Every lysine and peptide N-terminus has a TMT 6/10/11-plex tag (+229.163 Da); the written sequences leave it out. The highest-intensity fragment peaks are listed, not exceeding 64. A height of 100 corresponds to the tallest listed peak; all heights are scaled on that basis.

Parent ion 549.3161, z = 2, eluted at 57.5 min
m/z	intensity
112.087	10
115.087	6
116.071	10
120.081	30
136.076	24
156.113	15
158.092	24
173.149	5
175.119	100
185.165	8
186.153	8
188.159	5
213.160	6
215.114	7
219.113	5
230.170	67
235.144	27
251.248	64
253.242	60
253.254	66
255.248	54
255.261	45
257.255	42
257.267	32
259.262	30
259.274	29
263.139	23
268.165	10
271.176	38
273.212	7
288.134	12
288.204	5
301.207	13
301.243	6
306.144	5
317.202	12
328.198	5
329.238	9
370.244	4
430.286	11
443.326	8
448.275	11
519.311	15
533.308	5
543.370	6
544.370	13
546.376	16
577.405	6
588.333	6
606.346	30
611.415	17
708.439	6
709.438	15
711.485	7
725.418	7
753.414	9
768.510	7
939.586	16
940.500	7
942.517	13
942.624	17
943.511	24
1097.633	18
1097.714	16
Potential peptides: {"AFASFLGR": "very likely, 90%"}
Bonds covered: 6 of 7
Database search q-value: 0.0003
Order not fixed by the main ion series: L6-G7
Marked peaks:
112.087  immonium R-NH3
120.081  immonium F
158.092  y1-NH3
175.119  y1
215.114  y2-NH3
230.170  cleaved tag
273.212  a1
288.134  int FAS-H2O
301.207  b1
306.144  int FAS
328.198  y3-NH3
448.275  b2
519.311  b3
588.333  b4-H2O
606.346  b4
725.418  a5
753.414  b5
1097.633  parent

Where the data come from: Taxonomy: Lathyrus oleraceus subsp. oleraceus. Sample conditions: material: seed protein isolate. Cleavage enzyme: trypsin. Instrument for these spectra: Q Exactive.